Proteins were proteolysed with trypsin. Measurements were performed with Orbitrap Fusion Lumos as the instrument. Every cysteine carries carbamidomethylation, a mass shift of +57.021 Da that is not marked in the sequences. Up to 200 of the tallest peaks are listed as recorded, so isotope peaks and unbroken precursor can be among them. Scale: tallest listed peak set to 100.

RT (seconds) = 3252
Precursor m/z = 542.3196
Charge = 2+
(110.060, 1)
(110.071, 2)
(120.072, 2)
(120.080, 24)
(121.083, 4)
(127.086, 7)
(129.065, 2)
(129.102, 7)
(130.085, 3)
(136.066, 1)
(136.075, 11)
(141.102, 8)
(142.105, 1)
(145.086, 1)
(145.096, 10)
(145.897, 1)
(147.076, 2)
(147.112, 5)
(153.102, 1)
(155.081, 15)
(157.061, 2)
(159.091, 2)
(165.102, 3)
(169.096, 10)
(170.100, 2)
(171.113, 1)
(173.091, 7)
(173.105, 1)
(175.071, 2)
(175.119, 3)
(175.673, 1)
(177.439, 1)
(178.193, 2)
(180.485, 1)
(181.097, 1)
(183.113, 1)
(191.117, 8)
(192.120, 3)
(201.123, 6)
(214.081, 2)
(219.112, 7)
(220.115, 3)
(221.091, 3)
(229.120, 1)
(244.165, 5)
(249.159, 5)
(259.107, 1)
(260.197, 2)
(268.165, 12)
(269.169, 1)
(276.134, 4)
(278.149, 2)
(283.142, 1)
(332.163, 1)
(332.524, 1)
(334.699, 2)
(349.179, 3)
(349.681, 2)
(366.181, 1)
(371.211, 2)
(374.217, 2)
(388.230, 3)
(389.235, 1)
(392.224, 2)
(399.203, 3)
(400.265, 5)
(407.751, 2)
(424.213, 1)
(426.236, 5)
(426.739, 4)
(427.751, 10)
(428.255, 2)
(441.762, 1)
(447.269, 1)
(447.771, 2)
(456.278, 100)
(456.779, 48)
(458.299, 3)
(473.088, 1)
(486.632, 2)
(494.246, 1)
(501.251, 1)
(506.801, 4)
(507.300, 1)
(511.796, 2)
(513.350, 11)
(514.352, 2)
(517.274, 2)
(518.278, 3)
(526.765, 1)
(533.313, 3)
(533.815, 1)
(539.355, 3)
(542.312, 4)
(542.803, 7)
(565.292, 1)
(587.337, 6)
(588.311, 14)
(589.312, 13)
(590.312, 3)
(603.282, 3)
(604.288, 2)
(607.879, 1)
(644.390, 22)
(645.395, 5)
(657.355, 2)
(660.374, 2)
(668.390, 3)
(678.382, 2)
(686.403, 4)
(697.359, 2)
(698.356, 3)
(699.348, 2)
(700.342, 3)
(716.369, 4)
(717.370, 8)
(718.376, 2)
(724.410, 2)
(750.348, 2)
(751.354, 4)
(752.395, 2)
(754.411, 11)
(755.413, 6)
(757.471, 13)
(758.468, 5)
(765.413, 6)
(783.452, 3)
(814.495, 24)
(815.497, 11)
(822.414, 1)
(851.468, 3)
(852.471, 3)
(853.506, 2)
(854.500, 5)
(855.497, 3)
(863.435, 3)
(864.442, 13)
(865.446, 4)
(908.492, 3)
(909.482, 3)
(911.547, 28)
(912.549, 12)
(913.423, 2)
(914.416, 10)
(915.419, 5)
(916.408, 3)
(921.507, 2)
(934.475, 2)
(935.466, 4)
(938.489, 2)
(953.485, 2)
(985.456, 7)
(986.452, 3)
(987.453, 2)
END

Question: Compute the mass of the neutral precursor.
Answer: By the relation M = (m/z − 1.00728) × 2, M is 1082.625 Da.

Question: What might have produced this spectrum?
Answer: ATPGLMIRPK 99%

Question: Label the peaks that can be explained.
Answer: y1-H2O 129.102, y1-NH3 130.085, a2 145.096, y1 147.112, b2-H2O 155.081, int(GL) 171.113, b2 173.091, y2 244.165, int(PGL) 268.165, int(PGL) isotope 269.169, int(PGLM) 399.203, y3 400.265, y7++ 407.751, y8++ 456.278, y8++ isotope 456.779, y9++ 506.801, y9++ isotope 507.300, y4 513.350, y4 isotope 514.352, parent-H2O++ 533.313, parent-H2O++ isotope 533.815, y5 644.390, y5 isotope 645.395, int(PGLMIR) 668.390, y6 757.471, y6 isotope 758.468, y7 814.495, y7 isotope 815.497, y8 911.547, y8 isotope 912.549

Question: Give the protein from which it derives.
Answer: Sodium/potassium-transporting ATPase subunit beta-2 (ATP1B2, P14415), residues 78 to 87.

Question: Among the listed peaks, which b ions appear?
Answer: b2.

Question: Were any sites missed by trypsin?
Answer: No missed cleavages.